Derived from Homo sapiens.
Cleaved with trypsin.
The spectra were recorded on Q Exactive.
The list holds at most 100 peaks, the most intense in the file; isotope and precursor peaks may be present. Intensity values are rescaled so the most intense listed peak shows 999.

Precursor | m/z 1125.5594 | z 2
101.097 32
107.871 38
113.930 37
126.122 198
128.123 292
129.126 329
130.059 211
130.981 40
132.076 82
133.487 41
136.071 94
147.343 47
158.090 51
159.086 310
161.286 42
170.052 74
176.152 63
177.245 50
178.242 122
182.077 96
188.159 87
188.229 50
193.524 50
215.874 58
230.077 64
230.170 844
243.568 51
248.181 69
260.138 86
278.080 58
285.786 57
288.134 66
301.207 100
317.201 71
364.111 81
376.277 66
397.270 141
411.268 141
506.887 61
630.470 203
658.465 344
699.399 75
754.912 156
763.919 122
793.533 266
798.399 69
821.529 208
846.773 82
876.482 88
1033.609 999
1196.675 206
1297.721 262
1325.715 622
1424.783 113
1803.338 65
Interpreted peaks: 301.207 b1 +(tmt)-A; 658.465 b2 +K(tmt); 821.529 b3 +Y; 1033.609 b5 +PD; 1196.675 b6 +Y; 1325.715 b7 +E; 1424.783 b8 +V; 754.912 b9-NH3++; 630.470 a2; 793.533 a3; 1297.721 a7; 230.077 internal-ND; 260.138 internal-TW-CO; 288.134 internal-TW; 230.170 tag ion; 126.122 tag reporter; 128.123 tag reporter; 129.126 tag reporter
Interpretation: (tmt)-AK(tmt)YPDYEVTWANDGY - 0.99
Modifications: a TMT 6/10/11-plex tag on the N-terminus and a TMT 6/10/11-plex tag on K2
Formula: C99[13C]8H150N20[15N]2O31
Protein: 14 kDa phosphohistidine phosphatase (PHPT1, Q9NRX4)
Species: Homo sapiens
Order not shown by the fragments: P4-D5, T9-Y15